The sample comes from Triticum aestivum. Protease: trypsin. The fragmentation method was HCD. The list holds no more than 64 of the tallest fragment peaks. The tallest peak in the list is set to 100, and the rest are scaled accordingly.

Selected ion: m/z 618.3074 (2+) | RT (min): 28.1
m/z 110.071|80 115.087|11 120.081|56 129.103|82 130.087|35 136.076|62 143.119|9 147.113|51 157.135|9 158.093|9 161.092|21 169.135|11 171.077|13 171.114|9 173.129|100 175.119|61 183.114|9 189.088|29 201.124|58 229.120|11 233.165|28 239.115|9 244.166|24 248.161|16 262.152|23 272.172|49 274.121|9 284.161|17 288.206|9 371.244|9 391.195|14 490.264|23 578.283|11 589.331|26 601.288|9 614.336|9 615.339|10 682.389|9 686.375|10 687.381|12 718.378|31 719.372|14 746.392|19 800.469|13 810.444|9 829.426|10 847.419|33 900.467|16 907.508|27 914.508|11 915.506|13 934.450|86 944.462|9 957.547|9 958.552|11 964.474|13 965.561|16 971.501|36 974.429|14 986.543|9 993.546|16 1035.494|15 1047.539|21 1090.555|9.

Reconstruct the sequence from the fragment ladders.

The uncharged mass of the precursor at m/z 618.3074 (2+) is 1234.600 Da.

Start at 19.018 (water plus a proton) and follow the y series from the C-terminus:
y1 175.119: +156.101 = R
y2 262.152: +87.033 = S
y3 391.195: +129.043 = E
y4 490.264: +99.069 = V
y5 589.331: +99.067 = V
y6 718.378: +129.047 = E
y7 847.419: +129.041 = E
y8 934.450: +87.031 = S
y9 1047.539: +113.089 = L/I
From the final y ion to the full peptide (MH+): 188.07 = possibly G + M, or S + T (order not shown)

Together the steps give [188.07 Da]LSEEVVESR, with each open stretch written as its mass. Any L could be I.

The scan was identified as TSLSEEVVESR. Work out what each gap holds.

188.07: TS, 188.080 by calculation
Peptide mass: 1234.604 Da (calculated).

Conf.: confident, 99%
Fragment annotation: 158.093 = y1-NH3 | 161.092 = a2 | 171.077 = b2-H2O | 175.119 = y1 | 189.088 = b2 | 262.152 = y2 | 284.161 = b3-H2O | 391.195 = y3 | 490.264 = y4 | 589.331 = y5 | 718.378 = y6 | 847.419 = y7 | 934.450 = y8 | 1047.539 = y9